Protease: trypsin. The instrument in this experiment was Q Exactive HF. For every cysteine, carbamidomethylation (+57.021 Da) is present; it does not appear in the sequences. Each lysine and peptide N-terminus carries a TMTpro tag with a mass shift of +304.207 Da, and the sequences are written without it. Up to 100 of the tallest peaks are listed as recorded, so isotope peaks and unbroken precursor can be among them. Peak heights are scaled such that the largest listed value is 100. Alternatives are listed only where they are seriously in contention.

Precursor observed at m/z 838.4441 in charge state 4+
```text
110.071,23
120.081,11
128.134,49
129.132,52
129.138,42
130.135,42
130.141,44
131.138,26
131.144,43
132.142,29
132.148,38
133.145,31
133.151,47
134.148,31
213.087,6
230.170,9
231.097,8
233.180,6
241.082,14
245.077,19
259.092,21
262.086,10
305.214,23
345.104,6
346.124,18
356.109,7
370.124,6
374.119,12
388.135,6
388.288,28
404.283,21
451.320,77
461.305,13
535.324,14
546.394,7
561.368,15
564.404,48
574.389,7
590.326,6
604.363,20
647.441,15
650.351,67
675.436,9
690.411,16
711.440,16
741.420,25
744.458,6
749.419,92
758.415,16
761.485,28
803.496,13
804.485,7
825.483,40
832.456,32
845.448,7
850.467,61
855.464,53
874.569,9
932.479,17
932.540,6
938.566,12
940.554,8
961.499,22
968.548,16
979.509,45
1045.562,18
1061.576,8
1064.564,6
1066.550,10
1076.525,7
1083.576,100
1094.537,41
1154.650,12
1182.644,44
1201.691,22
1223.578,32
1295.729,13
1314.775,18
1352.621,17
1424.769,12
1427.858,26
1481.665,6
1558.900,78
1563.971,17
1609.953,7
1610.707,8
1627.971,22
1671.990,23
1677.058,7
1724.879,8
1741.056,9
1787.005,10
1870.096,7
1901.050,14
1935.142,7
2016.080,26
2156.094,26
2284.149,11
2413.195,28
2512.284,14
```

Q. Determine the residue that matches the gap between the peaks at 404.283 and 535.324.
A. It works out to 131.041, which fits methionine (M) (residue mass 131.040).

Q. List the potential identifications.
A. VMDVTEDEEEEIKQEINM(ox)LK
Confidence: 0.99

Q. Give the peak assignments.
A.
- 749.419: b4
- 451.320: y1
- 650.351: b3
- 850.467: b5
- 129.132: reporter ion
- 128.134: reporter ion
- 564.404: y2
- 133.151: reporter ion
- 979.509: b6
- 130.141: reporter ion
- 131.144: reporter ion
- 130.135: reporter ion
- 129.138: reporter ion
- 1094.537: b7
- 825.483: y4
- 132.148: reporter ion
- 1223.578: b8
- 832.456: b5-18
- 133.145: reporter ion
- 134.148: reporter ion
- 132.142: reporter ion
- 761.485: y4-64
- 2413.195: b15
- 131.138: reporter ion
- 2156.094: b13
- 305.214: whole tag
- 961.499: b6-18
- 1627.971: y8
- 259.092: internal EE
- 404.283: b1
- 245.077: internal ED
- 346.124: internal TED
- 1563.971: y8-64
- 1352.621: b9
- 711.440: y3
- 690.411: internal KQE
- 561.368: internal KQ
- 647.441: y3-64
- 535.324: b2
- 241.082: internal EE-18
- 803.496: internal EIKQ
- 374.119: internal EDE
- 938.566: y5
- 2284.149: b14
- 262.086: internal NM(ox)
- 675.436: internal EIK
- 874.569: y5-64
- 1741.056: y9
- 1610.707: b11
- 231.097: internal TE
- 1609.953: y8-18
- 1076.525: b7-18
- 546.394: y2-18
- 1870.096: y10
- 1935.142: y11-64
- 356.109: internal EDE-18
- 1677.058: y9-64
- 1481.665: b10
- 370.124: internal EEE-18
- 388.135: internal EEE
- 213.087: internal TE-18

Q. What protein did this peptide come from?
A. Misshapen-like kinase 1 (Mink1, F1LP90), residues 55 to 74.

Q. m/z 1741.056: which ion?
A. It is y9 at m/z 1741.056: the last 9 residues (IKQEINMLK), charge 1+.

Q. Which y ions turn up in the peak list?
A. y1, y2, y3, y4, y5, y8, y9 and y10.